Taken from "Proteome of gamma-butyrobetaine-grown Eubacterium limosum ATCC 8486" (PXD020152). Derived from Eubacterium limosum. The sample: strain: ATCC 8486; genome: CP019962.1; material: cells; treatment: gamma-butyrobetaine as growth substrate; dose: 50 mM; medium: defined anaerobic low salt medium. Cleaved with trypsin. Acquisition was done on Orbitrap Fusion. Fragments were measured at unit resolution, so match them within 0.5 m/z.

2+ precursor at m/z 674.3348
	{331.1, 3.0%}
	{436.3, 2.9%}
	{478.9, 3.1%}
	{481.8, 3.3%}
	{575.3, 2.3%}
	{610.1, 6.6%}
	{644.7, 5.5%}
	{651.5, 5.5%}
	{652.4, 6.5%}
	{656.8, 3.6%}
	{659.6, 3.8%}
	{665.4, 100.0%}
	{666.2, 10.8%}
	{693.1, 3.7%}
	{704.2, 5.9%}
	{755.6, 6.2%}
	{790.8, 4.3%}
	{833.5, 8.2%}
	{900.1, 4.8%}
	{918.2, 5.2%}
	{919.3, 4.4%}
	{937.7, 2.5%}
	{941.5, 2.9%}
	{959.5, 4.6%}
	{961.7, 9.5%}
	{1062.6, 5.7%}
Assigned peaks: 575.3 is y(5)+, 610.1 is y(11)++, 665.4 is parent-H2O++, 755.6 is b(7)-H2O+, 833.5 is y(7)+, 941.5 is b(9)-H2O+, 959.5 is b(9)+, 961.7 is y(8)+, 1062.6 is y(9)+
Peptide: EGVTKEEADEIK (99%)
PTMs: none
Elemental formula: C56H94N14O24
Calculated monoisotopic mass: 1346.6565 Da
Precursor error: -1.1 ppm
Explained intensity: 65%
Cleavages seen: 6 of 11
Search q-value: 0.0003
Taxon: Eubacterium limosum
Observed mass: 1346.655 Da